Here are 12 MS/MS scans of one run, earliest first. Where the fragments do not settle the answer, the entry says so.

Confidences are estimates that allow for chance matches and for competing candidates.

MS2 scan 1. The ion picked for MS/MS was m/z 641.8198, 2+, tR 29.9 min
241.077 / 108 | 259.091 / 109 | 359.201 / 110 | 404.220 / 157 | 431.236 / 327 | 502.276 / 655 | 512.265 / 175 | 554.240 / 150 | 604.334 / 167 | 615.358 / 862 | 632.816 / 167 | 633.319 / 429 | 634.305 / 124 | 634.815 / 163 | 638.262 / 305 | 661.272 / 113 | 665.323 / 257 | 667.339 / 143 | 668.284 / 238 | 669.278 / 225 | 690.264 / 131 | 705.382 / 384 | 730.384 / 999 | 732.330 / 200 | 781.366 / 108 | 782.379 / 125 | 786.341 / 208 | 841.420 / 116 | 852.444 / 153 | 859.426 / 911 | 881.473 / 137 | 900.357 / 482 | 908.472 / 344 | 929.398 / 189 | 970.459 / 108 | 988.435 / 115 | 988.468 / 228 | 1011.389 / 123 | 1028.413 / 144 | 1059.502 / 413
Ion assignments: no assignments
Sequence: unknown

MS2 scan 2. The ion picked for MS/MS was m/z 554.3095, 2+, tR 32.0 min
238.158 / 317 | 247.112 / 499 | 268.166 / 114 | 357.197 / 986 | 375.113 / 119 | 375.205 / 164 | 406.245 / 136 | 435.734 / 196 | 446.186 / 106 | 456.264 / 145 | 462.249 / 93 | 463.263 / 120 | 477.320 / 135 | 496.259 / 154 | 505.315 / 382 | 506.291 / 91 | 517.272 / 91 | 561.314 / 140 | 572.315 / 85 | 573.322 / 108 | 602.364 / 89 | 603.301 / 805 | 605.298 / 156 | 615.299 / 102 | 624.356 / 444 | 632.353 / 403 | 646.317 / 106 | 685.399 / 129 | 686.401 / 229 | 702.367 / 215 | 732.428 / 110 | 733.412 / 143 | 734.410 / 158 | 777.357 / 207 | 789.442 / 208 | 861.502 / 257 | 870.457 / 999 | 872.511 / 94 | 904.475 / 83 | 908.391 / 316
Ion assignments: 462.249 [y(4)] | 632.353 [y(6) +GL] | 733.412 [y(7) +T] | 861.502 [y(8) +K] | 247.112 [b(2) +VM[+15.9949]] | 375.205 [b(3) +K] | 496.259 [y(9)-NH3²⁺] | 357.197 [b(3)-H2O]
Sequence: VM[+15.9949]KTGLESVK (60%); something unlisted (40%)

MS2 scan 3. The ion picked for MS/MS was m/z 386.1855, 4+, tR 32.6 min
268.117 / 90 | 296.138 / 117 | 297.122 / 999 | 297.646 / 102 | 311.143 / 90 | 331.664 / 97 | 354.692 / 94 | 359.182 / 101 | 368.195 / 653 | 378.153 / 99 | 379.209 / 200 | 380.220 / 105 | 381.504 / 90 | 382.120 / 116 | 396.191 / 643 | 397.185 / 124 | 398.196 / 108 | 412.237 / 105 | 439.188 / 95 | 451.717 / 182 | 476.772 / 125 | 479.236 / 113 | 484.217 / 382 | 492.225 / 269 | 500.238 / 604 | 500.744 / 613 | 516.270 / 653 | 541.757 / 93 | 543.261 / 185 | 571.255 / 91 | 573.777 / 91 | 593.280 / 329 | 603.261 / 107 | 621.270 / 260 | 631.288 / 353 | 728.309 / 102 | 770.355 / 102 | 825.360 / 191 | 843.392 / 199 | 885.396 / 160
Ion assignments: 379.209 [y(3) +FGR] | 516.270 [y(4) +H] | 631.288 [y(5) +D] | 451.717 [y(7)²⁺ +DR] | 500.238 [y(8)²⁺ +P] | 573.777 [y(9)²⁺ +F] | 297.122 [b(3) +QAD[-18.0106]] | 396.191 [b(4) +V] | 543.261 [b(5) +F] | 770.355 [y(6)-NH3] | 885.396 [y(7)-NH3] | 368.195 [a(4)] | 484.217 [int. PDRD] | 500.744 [y(8)²⁺ 13C]
Sequence: QAD[-18.0106]VFPDRDHFGR (85%); something unlisted (15%)
Molecular formula: C68H96N22O20
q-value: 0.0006

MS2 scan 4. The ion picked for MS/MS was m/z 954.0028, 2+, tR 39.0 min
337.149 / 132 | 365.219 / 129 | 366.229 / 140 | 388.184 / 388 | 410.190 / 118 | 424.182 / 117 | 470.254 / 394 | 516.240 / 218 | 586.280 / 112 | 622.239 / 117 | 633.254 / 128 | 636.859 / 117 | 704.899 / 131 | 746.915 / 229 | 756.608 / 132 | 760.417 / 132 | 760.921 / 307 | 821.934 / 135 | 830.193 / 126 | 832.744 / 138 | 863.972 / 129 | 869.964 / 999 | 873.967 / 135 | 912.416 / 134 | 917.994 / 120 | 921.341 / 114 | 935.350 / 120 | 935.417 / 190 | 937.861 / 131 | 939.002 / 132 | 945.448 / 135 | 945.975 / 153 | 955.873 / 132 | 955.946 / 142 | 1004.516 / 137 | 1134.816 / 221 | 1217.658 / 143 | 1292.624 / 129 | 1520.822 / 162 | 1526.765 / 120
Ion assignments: 388.184 [y(4)] | 516.240 [y(5) +Q] | 470.254 [b(5)] | 760.417 [b(14)²⁺] | 365.219 [b(4)-H2O] | 863.972 [b(16)-H2O²⁺]
Sequence: TPALSPQRPLTTQQPQSG (60%); something unlisted (40%)

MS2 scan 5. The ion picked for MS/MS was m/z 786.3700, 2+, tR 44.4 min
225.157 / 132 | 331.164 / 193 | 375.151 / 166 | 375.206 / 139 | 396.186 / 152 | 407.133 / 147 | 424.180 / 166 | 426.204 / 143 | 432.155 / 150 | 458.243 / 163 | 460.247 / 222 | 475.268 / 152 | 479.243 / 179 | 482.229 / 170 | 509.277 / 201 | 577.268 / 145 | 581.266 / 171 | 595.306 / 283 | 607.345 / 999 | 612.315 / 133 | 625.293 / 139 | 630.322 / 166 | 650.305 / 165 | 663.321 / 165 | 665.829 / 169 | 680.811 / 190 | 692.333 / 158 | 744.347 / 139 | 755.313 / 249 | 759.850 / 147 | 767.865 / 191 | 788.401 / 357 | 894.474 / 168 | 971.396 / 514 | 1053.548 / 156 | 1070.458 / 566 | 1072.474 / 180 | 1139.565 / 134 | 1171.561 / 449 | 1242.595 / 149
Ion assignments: 607.345 [y(5)] | 894.474 [y(7) +C[+71.0371]I] | 1139.565 [y(10) +SGT] | 432.155 [b(3) +C[+71.0371]QE]
Sequence: C[+71.0371]QESGTC[+71.0371]IPLSYK isolated at M+1 (60%); something unlisted (40%)

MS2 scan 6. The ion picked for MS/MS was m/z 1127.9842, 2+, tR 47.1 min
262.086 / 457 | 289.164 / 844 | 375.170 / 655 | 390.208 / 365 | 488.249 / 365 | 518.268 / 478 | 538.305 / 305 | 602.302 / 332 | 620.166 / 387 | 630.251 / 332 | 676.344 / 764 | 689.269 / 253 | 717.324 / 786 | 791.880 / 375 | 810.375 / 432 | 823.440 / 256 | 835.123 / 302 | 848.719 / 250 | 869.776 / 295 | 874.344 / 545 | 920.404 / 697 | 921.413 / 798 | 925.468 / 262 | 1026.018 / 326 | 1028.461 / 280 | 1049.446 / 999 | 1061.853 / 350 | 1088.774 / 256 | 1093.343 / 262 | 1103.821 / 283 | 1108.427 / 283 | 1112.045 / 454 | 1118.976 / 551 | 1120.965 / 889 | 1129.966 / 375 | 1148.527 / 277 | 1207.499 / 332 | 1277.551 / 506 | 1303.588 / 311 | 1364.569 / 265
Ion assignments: 289.164 [y(3) +GGR] | 390.208 [y(4) +T] | 518.268 [y(5) +Q] | 676.344 [y(7) +SA] | 920.404 [y(9) +DE] | 1049.446 [y(10) +E] | 1148.527 [y(11) +V] | 1277.551 [y(12) +E] | 1364.569 [y(13) +S] | 262.086 [b(2) +M[+15.9949]N] | 375.170 [b(3) +L] | 488.249 [b(4) +L] | 602.302 [b(5) +N] | 717.324 [b(6) +D] | 874.344 [b(7)-NH3] | 1118.976 [prec-H2O²⁺] | 921.413 [y(9) 13C]
Sequence: M[+15.9949]NLLNDC[+71.0371]SEVEDESAQTGGR (99%)
Molecular formula: C87H143N27O39S2
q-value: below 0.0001

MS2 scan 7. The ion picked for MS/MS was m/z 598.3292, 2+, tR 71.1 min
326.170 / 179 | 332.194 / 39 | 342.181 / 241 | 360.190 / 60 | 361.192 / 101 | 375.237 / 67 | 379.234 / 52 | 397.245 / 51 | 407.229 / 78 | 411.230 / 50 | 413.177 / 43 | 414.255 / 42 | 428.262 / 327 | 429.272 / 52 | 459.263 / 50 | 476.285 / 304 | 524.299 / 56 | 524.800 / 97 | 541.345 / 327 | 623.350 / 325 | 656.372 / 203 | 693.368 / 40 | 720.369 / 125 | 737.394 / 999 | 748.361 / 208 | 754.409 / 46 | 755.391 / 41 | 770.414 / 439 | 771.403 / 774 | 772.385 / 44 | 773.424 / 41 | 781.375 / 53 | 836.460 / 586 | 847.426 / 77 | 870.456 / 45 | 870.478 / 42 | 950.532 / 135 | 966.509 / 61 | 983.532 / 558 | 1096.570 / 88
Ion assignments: no assignments
Sequence: unidentified

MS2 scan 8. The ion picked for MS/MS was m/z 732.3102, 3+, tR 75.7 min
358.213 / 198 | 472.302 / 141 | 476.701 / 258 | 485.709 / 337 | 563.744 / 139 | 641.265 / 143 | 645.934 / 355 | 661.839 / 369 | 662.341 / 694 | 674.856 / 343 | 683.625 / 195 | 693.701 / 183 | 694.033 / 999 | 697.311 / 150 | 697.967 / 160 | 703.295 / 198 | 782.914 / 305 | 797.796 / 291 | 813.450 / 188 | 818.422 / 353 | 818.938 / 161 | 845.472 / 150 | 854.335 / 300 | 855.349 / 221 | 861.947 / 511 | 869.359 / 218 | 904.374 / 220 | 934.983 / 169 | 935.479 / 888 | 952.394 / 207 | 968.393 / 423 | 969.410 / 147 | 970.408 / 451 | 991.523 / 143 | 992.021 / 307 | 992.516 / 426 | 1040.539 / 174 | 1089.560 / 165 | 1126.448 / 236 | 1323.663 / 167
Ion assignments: 1126.448 [y(10)] | 697.311 [b(6)] | 869.359 [b(8) +GD] | 970.408 [b(9) +T] | 485.709 [b(9)²⁺] | 952.394 [b(9)-H2O] | 476.701 [b(9)-H2O²⁺]
Sequence: SVHC[+71.0371]QAGDTVGEGDLLVELE with an iron(III) ion in place of three protons (+52.911 Da); the site is not settled (40%); something unlisted (60%)

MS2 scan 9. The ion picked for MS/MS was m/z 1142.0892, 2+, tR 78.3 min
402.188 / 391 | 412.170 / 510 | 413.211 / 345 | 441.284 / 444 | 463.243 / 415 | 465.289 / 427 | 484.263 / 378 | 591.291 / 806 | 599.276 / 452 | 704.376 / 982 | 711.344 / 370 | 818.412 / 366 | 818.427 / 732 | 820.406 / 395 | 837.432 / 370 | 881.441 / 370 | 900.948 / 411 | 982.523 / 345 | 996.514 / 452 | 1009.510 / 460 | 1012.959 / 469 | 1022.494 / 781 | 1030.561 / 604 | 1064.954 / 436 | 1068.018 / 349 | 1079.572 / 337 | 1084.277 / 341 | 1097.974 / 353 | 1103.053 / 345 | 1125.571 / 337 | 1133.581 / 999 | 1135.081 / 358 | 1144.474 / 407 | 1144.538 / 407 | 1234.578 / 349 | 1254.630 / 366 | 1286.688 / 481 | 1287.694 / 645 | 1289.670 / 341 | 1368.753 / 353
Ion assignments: 591.291 [y(4)] | 704.376 [y(5) +I] | 818.412 [y(6) +N] | 1030.561 [y(8) +VL] | 1287.694 [y(10) +Q[+0.9840]Q] | 996.514 [b(11)] | 1125.571 [b(12) +Q[+0.9840]] | 1368.753 [y(11)-H2O] | 1133.581 [prec-NH3²⁺]
Sequence: VAAQVDGGAQVQ[+0.9840]QVLNIEC[+71.0371]LR (30%); VAAQVDGGAQVQQVLNIEC[+71.0371]LR isolated at M+1 (20%); VAAQ[+0.9840]VDGGAQVQQVLNIEC[+71.0371]LR (5%); VAAQVDGGAQ[+0.9840]VQQVLNIEC[+71.0371]LR (5%); something unlisted (40%)

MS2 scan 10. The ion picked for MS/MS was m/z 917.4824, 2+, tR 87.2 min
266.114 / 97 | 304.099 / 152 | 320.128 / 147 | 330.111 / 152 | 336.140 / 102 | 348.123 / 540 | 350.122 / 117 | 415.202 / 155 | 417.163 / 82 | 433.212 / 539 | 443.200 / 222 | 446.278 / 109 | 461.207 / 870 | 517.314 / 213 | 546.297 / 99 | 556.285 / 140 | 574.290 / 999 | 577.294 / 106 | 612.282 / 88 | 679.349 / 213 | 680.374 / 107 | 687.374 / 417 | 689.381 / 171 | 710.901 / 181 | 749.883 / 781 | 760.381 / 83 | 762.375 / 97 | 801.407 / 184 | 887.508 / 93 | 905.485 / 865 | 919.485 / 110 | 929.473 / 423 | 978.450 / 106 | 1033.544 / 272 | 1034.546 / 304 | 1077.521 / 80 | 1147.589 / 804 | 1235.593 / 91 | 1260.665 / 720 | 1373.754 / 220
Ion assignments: 446.278 [y(3) +WLK] | 517.314 [y(4) +A] | 680.374 [y(5) +Y] | 905.485 [y(7) +PQ] | 1033.544 [y(8) +Q] | 1147.589 [y(9) +N] | 1260.665 [y(10) +I] | 1373.754 [y(11) +L] | 348.123 [b(3) +[+27.9949]-MST] | 461.207 [b(4) +L] | 574.290 [b(5) +L] | 687.374 [b(6) +I] | 801.407 [b(7) +N] | 929.473 [b(8) +Q] | 330.111 [b(3)-H2O] | 443.200 [b(4)-H2O] | 556.285 [b(5)-H2O] | 320.128 [a(3)] | 433.212 [a(4)] | 546.297 [a(5)] | 1034.546 [y(8) 13C]
Sequence: [+27.9949]-MSTLLINQPQYAWLK (85%); something unlisted (15%)
Molecular formula: C85H132N20O23S
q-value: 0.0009

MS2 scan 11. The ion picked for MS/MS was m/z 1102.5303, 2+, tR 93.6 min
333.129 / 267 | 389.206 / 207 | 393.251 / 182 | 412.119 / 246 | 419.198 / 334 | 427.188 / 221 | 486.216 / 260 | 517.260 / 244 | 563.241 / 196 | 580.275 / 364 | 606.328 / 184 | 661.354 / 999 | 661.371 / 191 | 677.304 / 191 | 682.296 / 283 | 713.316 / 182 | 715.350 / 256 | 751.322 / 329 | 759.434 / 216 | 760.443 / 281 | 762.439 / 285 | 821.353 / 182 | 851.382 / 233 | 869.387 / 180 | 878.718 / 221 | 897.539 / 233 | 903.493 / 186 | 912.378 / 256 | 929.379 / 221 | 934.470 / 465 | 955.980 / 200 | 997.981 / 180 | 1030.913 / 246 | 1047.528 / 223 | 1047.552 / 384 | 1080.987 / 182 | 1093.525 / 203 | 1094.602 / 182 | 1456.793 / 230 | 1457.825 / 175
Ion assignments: 661.354 [y(7)] | 934.470 [y(9) +C[+71.0371]V] | 1047.552 [y(10) +L] | 929.379 [b(8)] | 1093.525 [prec-NH3²⁺]
Sequence: STSQGFC[+71.0371]FNILC[+71.0371]VGETGIGK isolated at M+1 (45%); STSQGFC[+71.0371]FN[+0.9840]ILC[+71.0371]VGETGIGK (15%); something unlisted (40%)

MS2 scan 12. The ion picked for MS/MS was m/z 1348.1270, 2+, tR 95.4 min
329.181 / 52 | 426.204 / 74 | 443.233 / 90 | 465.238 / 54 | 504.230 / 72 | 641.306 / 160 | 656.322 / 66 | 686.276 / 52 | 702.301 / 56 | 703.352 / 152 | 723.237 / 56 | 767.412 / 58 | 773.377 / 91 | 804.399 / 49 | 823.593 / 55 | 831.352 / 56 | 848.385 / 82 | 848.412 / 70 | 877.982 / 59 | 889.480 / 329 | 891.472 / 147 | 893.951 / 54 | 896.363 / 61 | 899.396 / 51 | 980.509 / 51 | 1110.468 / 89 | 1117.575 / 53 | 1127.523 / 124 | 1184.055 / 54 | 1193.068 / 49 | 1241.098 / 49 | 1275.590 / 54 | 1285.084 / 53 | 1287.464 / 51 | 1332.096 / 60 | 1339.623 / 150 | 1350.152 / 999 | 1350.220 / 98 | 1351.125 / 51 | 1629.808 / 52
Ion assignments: 889.480 [y(7)] | 1117.575 [y(9) +EV] | 1184.055 [y(19)²⁺] | 329.181 [b(3) +NTL] | 443.233 [b(4) +N] | 703.352 [b(6) +PY] | 1110.468 [b(9) +YN[+0.9840]E] | 426.204 [b(4)-NH3] | 848.385 [b(7)-H2O] | 1339.623 [prec-NH3²⁺]
Sequence: NTLNPYYN[+0.9840]ESFSFEVPFEQIQK (60%); something unlisted (40%)

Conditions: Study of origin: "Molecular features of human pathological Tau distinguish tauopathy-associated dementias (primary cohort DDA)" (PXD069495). Taxon: Homo sapiens. Pathological Tau was isolated from post-mortem brains of people with different tauopathies (Alzheimer disease, familial AD, chronic traumatic encephalopathy, corticobasal degeneration, Pick's disease, progressive supranuclear palsy, dementia with Lewy bodies) and healthy controls to map disease-specific post-translational modifications. This subset holds data-dependent acquisition runs of sarkosyl-insoluble Tau fractions from Alzheimer disease and chronic traumatic encephalopathy cases. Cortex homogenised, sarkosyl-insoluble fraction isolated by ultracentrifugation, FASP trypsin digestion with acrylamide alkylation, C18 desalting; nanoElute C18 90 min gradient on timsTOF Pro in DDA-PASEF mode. Conditions of this sample: material: cerebral cortex; clinical group: chronic traumatic encephalopathy; extract: sarkosyl-insoluble fraction. Digested with trypsin. For these measurements the instrument was timsTOF Pro.